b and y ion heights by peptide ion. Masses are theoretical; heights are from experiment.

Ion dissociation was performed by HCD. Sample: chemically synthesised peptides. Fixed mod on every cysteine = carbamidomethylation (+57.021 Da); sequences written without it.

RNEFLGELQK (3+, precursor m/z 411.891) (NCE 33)
1. [147.113, 11%] y1
2. [200.601, 1%] b3(2+)
3. [259.153, 3%] y4(2+)
4. [271.151, 13%] b2
5. [275.171, 8%] y2
6. [388.255, 15%] y3
7. [400.194, 100%] b3
8. [482.261, 1%] y8(2+)
9. [517.298, 4%] y4
10. [547.262, 58%] b4
11. [574.320, 36%] y5
12. [660.346, 9%] b5
13. [687.404, 6%] y6
14. [717.368, 2%] b6
15. [846.410, 1%] b7

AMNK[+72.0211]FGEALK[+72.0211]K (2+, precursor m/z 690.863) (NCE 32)
1. [147.113, 56%] y1
2. [203.085, 28%] b2
3. [317.128, 23%] b3
4. [347.229, 35%] y2
5. [460.313, 20%] y3
6. [517.244, 41%] b4
7. [531.350, 30%] y4
8. [532.803, 11%] y8(2+)
9. [660.393, 7%] y5
10. [717.414, 100%] y6
11. [850.376, 6%] b7
12. [864.483, 93%] y7
13. [1034.498, 2%] b9
14. [1064.599, 35%] y8
15. [1178.642, 22%] y9

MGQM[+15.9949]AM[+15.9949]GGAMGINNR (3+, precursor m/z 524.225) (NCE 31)
1. [175.119, 23%] y1
2. [189.069, 2%] b2
3. [258.648, 1%] y4(2+)
4. [287.159, 3%] y5(2+)
5. [289.162, 4%] y2
6. [317.128, 9%] b3
7. [352.679, 5%] y6(2+)
8. [403.205, 38%] y3
9. [464.163, 8%] b4
10. [516.289, 16%] y4
11. [518.737, 2%] y10(2+)
12. [535.200, 11%] b5
13. [554.255, 1%] y11(2+)
14. [573.310, 100%] y5
15. [682.236, 4%] b6
16. [704.351, 35%] y6
17. [739.257, 1%] b7
18. [775.388, 16%] y7
19. [796.279, 9%] b8
20. [832.409, 5%] y8
21. [867.316, 11%] b9
22. [889.431, 8%] y9
23. [998.356, 1%] b10
24. [1055.378, 1%] b11

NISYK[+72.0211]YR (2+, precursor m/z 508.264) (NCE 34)
1. [175.119, 28%] y1
2. [228.134, 13%] b2
3. [315.166, 4%] b3
4. [338.182, 7%] y2
5. [351.184, 2%] y4(2+)
6. [478.230, 4%] b4
7. [538.298, 9%] y3
8. [701.362, 15%] y4
9. [788.394, 100%] y5
10. [901.478, 1%] y6

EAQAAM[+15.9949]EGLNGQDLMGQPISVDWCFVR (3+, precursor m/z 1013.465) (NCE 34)
1. [175.119, 100%] y1
2. [201.087, 23%] b2
3. [274.187, 21%] y2
4. [329.146, 28%] b3
5. [400.183, 26%] b4
6. [471.220, 24%] b5
7. [618.255, 26%] b6
8. [1031.446, 24%] b10
9. [1211.070, 22%] y21(2+)
10. [1331.553, 24%] b13
11. [1463.710, 24%] y12

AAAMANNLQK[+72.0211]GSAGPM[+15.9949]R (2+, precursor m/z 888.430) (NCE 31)
1. [143.081, 95%] b2
2. [175.119, 80%] y1
3. [214.119, 91%] b3
4. [345.159, 34%] b4
5. [416.196, 19%] b5
6. [419.207, 38%] y3
7. [476.229, 67%] y4
8. [510.251, 26%] y9(2+)
9. [530.239, 20%] b6
10. [547.266, 34%] y5
11. [634.298, 9%] y6
12. [644.282, 11%] b7
13. [691.319, 100%] y7
14. [801.374, 26%] b16(2+)
15. [852.911, 3%] y16(2+)
16. [885.425, 2%] b9
17. [891.435, 77%] y8
18. [1019.494, 39%] y9
19. [1085.541, 22%] b10
20. [1132.578, 25%] y10
21. [1142.562, 38%] b11
22. [1246.621, 43%] y11
23. [1300.631, 11%] b13
24. [1360.664, 3%] y12
25. [1431.701, 62%] y13

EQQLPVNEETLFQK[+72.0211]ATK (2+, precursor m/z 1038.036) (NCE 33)
1. [147.113, 20%] y1
2. [248.160, 10%] y2
3. [258.108, 62%] b2
4. [319.198, 21%] y3
5. [386.167, 76%] b3
6. [499.251, 15%] b4
7. [519.314, 32%] y4
8. [647.372, 25%] y5
9. [794.441, 55%] y6
10. [907.525, 20%] y7
11. [1008.572, 27%] y8
12. [1137.615, 20%] y9
13. [1266.658, 15%] y10
14. [1380.701, 31%] y11
15. [1479.769, 14%] y12
16. [1576.822, 100%] y13